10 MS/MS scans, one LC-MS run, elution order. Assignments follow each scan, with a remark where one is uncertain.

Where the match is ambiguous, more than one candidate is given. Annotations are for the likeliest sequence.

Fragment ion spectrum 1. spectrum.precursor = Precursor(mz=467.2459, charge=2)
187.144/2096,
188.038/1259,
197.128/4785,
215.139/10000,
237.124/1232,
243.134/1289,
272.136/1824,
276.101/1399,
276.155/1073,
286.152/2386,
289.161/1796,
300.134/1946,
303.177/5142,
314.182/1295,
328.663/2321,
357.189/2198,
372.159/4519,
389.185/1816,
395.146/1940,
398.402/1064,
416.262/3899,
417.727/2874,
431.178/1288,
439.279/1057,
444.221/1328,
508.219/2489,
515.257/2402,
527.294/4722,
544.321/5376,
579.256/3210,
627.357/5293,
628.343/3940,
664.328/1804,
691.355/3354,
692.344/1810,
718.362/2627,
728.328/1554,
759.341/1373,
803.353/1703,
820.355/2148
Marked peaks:
ion	m/z
a2	215.14
b2	243.13
y2-NH3	286.15
y2	303.18
b3-H2O	372.16
internal LM[+15.9949]Q	389.19
y3	416.26
y4-NH3	527.29
y4	544.32
y5-CH4SO	627.36
y5	691.36
Call: ELM[+15.9949]QLQR
Probability: 99%
Share of listed intensity explained: 45% | Bond coverage: 4 of 6

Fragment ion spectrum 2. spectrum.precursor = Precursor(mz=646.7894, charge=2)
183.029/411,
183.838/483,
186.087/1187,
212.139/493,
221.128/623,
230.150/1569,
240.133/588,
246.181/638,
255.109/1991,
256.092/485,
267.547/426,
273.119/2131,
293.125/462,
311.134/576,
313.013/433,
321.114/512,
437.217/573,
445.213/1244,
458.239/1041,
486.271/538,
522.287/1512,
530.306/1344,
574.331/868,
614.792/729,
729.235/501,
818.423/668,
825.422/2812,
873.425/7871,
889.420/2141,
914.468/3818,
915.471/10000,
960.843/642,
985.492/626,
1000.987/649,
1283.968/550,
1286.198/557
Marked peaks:
ion	m/z
b2	186.09
b3-H2O	255.11
b3-NH3	256.09
b3	273.12
y7(2+)	445.21
y4	530.31
prec-CH4SO(2+)	614.79
y7-CH4SO	825.42
y7	889.42
Call: ANSMPM[+15.9949]DNIQR
Probability: 50%
Competing matches: ANSM[+15.9949]PMDNIQR 40%
Same sequence; the site is what is uncertain.

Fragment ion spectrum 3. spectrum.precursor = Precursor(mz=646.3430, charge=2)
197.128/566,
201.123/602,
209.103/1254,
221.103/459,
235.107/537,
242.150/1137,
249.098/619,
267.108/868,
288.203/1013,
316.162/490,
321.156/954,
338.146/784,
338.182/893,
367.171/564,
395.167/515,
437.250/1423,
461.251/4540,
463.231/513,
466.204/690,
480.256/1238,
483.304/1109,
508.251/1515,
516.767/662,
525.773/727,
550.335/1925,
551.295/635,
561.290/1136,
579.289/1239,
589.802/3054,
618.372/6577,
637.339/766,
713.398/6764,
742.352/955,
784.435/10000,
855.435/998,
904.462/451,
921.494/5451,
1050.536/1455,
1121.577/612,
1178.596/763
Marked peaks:
ion	m/z
internal HA	209.10
internal AY	235.11
b3	242.15
internal EH-H2O	249.10
internal EH	267.11
y2-NH3	321.16
internal AEH	338.15
y2	338.18
internal GAEH	395.17
y3	437.25
y7(2+)	461.25
a5	480.26
b5	508.25
y8-H2O(2+)	516.77
y8(2+)	525.77
y4	550.34
a6	551.30
y9(2+)	561.29
b6	579.29
y10(2+)	589.80
prec-H2O(2+)	637.34
y5	713.40
b7	742.35
y6	784.44
b8	855.44
y7-NH3	904.46
y7	921.49
y8	1050.54
y9	1121.58
y10	1178.60
Call: LGAEHAYIVYR
Probability: 99%
Share of listed intensity explained: 81% | Bond coverage: 9 of 10

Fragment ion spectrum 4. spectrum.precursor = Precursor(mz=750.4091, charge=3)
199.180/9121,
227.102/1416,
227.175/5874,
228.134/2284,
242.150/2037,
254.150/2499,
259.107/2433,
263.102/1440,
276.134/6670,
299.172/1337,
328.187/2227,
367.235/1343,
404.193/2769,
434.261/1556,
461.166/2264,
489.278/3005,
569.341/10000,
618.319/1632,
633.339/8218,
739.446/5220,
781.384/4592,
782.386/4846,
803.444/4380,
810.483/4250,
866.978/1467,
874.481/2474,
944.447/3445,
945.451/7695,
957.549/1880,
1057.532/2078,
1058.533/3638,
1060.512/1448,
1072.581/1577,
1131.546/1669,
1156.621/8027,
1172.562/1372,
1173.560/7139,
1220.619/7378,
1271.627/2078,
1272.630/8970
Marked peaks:
ion	m/z
b2-NH3	259.11
b2	276.13
b3	404.19
y4	434.26
y16(2+)	866.98
y11-CH4SO	1156.62
y11	1220.62
Call: FQQLLASIKPVDM[+15.9949]NLTSTVK
Probability: 90%
Share of listed intensity explained: 20% | Bond coverage: 5 of 19
Another precursor seems to contribute: LIVDLYYEGGLSR, charge 2, m/z 749.40; its peaks: b2 227.18, y5 489.28, y6 618.32, y7 781.38, y8 944.45, y9 1057.53, y10 1172.56, y11 1271.63

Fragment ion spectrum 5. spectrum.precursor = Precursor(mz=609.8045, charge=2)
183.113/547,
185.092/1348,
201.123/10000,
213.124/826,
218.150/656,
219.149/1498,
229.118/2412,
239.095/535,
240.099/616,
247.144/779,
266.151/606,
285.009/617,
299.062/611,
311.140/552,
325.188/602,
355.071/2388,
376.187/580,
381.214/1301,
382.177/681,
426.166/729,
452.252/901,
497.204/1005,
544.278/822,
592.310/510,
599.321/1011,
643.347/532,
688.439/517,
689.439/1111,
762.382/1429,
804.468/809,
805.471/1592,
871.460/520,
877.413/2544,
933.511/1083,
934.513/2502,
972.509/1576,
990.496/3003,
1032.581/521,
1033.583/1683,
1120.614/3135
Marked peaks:
ion	m/z
a2	201.12
y2	218.15
b2	229.12
internal YF	311.14
y3	381.21
internal YFA	382.18
internal DYF	426.17
y4	452.25
internal DYFA	497.20
y5	599.32
y6	762.38
y7	877.41
y8	990.50
Call: DILDYFAYAK
Probability: 99%
Share of listed intensity explained: 48% | Bond coverage: 7 of 9
Another precursor seems to contribute: VFTDIVSYFK, charge 2, m/z 609.82; its peaks: b2 247.14, y4 544.28, y5 643.35, y7 871.46, y8 972.51

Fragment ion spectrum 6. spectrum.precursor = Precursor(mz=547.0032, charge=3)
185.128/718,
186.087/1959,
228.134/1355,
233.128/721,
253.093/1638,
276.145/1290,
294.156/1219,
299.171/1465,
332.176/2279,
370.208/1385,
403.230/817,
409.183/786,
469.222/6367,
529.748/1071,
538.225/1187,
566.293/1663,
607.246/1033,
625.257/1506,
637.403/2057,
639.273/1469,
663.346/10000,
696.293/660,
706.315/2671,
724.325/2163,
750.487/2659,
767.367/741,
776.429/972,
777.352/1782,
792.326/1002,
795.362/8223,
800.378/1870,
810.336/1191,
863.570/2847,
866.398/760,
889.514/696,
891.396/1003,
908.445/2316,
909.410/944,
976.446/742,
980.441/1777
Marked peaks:
ion	m/z
y5(2+)	332.18
y3	403.23
y4	566.29
b7	637.40
y5	663.35
b8	750.49
y6	776.43
b9	863.57
y7	889.51
Call: AKGPGLIILIPYIDR
Probability: 90%
Share of listed intensity explained: 31% | Bond coverage: 6 of 14

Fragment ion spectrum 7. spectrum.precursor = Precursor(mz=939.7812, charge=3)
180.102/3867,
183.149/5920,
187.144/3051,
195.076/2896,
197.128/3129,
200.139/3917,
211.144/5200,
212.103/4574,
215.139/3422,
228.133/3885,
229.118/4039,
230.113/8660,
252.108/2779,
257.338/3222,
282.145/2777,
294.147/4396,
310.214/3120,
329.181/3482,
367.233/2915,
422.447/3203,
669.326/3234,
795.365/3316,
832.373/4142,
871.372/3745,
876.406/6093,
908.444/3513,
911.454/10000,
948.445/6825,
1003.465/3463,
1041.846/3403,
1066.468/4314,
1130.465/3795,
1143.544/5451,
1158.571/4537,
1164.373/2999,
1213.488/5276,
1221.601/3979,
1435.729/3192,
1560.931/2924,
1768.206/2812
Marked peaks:
ion	m/z
b2-H2O	212.10
b2	230.11
y2	294.15
internal PLV	310.21
b3	329.18
internal PLVG	367.23
y5	669.33
b9	948.45
y10-CH4SO	1066.47
y10	1130.47
b11	1158.57
Call: TQVSFDAQAPLVGILM[+15.9949]GSDSDFDIM[+15.9949]K
Probability: 90%
Share of listed intensity explained: 30% | Bond coverage: 7 of 25

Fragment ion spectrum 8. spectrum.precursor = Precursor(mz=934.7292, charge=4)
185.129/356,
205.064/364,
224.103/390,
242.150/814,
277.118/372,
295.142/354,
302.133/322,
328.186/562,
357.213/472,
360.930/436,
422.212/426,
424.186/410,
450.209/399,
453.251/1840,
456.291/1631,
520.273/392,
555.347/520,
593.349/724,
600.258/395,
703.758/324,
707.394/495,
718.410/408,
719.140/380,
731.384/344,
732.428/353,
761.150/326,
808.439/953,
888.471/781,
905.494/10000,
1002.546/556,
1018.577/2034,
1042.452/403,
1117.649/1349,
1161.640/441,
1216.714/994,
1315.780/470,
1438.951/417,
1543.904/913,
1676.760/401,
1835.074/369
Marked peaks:
ion	m/z
b2	185.13
internal GM[+15.9949]	205.06
b3	242.15
internal EF	277.12
internal FF	295.14
internal TAE	302.13
internal LDV	328.19
internal KLD	357.21
internal EFF	424.19
internal PTNH	450.21
y8(2+)	453.25
y4	456.29
internal YKLD	520.27
y5	593.35
y6	707.39
y7	808.44
y8-NH3	888.47
y8	905.49
y9	1018.58
y10	1117.65
y11	1216.71
y12	1315.78
y14	1543.90
Call: LAGM[+15.9949]TGTAETEASEFFEIYKLDVVVIPTNHPIAR
Probability: 90%
Share of listed intensity explained: 80% | Bond coverage: 12 of 33

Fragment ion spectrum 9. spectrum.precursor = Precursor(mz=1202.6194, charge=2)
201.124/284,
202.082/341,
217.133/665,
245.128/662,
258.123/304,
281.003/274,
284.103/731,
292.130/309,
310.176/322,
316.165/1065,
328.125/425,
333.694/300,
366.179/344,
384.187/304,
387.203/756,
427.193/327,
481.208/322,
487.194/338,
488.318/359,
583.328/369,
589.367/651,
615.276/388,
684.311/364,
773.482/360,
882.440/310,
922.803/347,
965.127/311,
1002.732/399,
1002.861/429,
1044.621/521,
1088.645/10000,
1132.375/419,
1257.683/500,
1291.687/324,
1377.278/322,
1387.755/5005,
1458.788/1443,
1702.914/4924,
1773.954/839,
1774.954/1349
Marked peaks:
ion	m/z
internal TV	201.12
internal NS	202.08
internal PF-CO	217.13
internal PF	245.13
b2-NH3	284.10
internal APF	316.17
internal APFA	387.20
y4	488.32
y5	589.37
internal PFAPSD	615.28
b7-H2O	684.31
y7	773.48
y10	1088.65
y13	1387.76
y14	1458.79
y16	1702.91
y17	1773.95
y17 iso1	1774.95
Call: WNSGSVAPFAPSDPFAALTITVR
Probability: 90%
Share of listed intensity explained: 79% | Bond coverage: 8 of 22

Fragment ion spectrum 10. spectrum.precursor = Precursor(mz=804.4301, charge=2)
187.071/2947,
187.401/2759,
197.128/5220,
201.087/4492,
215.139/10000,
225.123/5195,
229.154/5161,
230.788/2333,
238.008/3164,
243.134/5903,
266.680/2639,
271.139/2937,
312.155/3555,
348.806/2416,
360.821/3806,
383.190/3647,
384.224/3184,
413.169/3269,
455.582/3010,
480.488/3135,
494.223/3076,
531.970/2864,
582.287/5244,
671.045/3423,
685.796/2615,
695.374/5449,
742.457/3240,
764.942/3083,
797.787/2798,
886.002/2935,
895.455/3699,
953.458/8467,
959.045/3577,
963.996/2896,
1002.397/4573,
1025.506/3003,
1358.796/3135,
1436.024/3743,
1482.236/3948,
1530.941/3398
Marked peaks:
ion	m/z
a2	215.14
b2-H2O	225.12
y2	229.15
b2	243.13
internal AAQ	271.14
internal PDV	312.16
internal PDVA	383.19
internal AAQI	384.22
internal PDVAAQ	582.29
b9	953.46
Call: EIEPDVAAQIAELLP
Probability: 60%
Competing matches: other 40%

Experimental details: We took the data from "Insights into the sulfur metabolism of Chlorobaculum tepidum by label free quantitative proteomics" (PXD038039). Sample: Chlorobaculum tepidum TLS. Recorded for this sample: material: whole cell lysate; time: 20 hours post incubation. Enzyme: trypsin. Fragmentation method: HCD.